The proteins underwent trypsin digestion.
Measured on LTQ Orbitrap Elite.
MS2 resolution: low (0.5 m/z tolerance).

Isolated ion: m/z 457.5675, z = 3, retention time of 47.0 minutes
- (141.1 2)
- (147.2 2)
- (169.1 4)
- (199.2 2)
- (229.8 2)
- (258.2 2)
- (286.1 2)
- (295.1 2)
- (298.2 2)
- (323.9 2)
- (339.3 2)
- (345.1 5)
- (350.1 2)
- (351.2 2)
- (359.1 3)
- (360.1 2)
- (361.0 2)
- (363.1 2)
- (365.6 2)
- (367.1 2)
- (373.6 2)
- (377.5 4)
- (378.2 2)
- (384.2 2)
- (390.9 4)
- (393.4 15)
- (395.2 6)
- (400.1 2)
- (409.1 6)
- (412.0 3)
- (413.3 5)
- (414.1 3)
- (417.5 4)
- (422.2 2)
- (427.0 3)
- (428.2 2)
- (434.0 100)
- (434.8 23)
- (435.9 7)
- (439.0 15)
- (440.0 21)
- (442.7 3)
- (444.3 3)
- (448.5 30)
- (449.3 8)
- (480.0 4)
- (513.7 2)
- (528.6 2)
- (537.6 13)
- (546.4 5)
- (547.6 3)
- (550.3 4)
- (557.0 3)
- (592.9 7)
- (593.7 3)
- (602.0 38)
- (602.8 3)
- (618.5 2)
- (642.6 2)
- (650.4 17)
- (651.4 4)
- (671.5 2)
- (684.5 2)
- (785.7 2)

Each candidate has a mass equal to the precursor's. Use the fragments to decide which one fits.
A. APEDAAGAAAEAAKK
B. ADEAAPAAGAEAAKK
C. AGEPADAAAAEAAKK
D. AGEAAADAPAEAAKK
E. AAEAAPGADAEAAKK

Select A (APEDAAGAAAEAAKK). Matched b and y ions: 13 for A, 8 for B, 7 for C, 9 for D and 7 for E.

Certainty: 99%
Matched peaks: 417.5 y4 | 546.4 y5 | 444.3 y10 2+ | 480.0 y11 2+ | 537.6 y12 2+ | 602.0 y13 2+ | 650.4 y14 2+ | 434.0 y14 3+ | 169.1 b2 | 298.2 b3 | 395.2 b4-H2O